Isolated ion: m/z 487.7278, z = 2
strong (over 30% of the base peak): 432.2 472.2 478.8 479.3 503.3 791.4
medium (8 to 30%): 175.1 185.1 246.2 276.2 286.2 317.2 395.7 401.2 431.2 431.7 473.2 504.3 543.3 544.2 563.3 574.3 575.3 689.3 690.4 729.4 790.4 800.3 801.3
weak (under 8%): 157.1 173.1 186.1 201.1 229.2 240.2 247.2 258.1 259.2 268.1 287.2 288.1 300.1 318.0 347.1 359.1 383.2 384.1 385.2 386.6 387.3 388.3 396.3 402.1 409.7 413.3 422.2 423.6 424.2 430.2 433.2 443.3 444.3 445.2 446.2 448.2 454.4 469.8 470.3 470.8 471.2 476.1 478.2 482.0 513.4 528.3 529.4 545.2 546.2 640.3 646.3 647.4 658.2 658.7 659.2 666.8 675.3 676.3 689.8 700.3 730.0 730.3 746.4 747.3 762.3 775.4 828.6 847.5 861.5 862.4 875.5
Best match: (ac)-AATDAADAAR
Posterior probability: 0.99
Other contenders: n/a
Precursor mass error: -5.6 ppm
Protein: ABC transporter domain-containing protein (AB1Y20_015341, A0AB34K0K0)
Protein's organism: Prymnesium parvum
Fragment ions:
* 175.1 = y1
* 185.1 = b2
* 229.2 = y2-NH3
* 246.2 = y2
* 258.1 = a3
* 286.2 = b3
* 300.1 = y3-NH3
* 317.2 = y3
* 383.2 = b4-H2O
* 384.1 = b4-H2O M+1
* 395.7 = y8^2
* 401.2 = b4
* 402.1 = b4 M+1
* 431.2 = y9^2
* 432.2 = y4
* 433.2 = y4 M+1
* 472.2 = b5
* 473.2 = b5 M+1
* 478.8 = p-H2O^2
* 503.3 = y5
* 504.3 = y5 M+1
* 543.3 = b6
* 544.2 = b6 M+1
* 574.3 = y6
* 575.3 = y6 M+1
* 689.3 = y7
* 729.4 = b8
* 790.4 = y8
* 800.3 = b9
* 801.3 = b9 M+1

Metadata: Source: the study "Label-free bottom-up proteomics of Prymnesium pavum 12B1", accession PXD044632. The origin of the sample is Prymnesium parvum. The sample: strain: 12B1; material: lyophilized cell pellet; extract: tryptic peptides (urea/SDS lysate). The sample was digested using trypsin. Spectra from Orbitrap Fusion, fragmentation method CID. Fragment m/z values are accurate only to about 0.5.